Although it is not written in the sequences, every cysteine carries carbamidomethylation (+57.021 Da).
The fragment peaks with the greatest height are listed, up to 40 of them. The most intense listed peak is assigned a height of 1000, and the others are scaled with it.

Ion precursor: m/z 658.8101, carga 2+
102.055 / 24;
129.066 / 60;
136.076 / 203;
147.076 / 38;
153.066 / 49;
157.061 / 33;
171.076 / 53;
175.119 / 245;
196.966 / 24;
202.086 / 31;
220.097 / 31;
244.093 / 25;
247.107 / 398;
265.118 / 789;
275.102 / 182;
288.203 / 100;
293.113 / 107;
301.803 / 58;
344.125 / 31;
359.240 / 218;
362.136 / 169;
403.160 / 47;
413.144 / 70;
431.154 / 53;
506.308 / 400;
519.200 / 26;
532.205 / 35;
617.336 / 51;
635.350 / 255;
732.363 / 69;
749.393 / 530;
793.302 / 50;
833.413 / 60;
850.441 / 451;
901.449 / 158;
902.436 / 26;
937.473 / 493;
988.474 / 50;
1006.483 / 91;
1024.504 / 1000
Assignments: 102.06 a1; 136.08 immonium Y; 175.12 y1; 244.09 internal-NE; 265.12 a2; 275.10 b2-18; 288.20 y2; 293.11 b2; 359.24 y3; 362.14 b3-18; 506.31 y4; 617.34 y5-18; 635.35 y5; 732.36 y6-17; 749.39 y6; 793.30 b7-18; 833.41 y7-17; 850.44 y7; 937.47 y8; 1024.50 y9
ID: EYSSTNEFAIR (0.99)
Monoisotopic mass: 1315.6044 Da; Error: +0.9 ppm; Observed mass: 1315.606 Da; Order not fixed by the main ion series: E1-Y2

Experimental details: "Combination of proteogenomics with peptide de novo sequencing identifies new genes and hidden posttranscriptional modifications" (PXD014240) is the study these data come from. Organism of origin: Sordaria macrospora. Sample details: strain: R19027 (wild type); genotype: wild type; genome: PRJNA391581; material: mycelium; time: 7 days; medium: BMM liquid medium; method: trypsin digestion, pH 8. Cleaved with trypsin.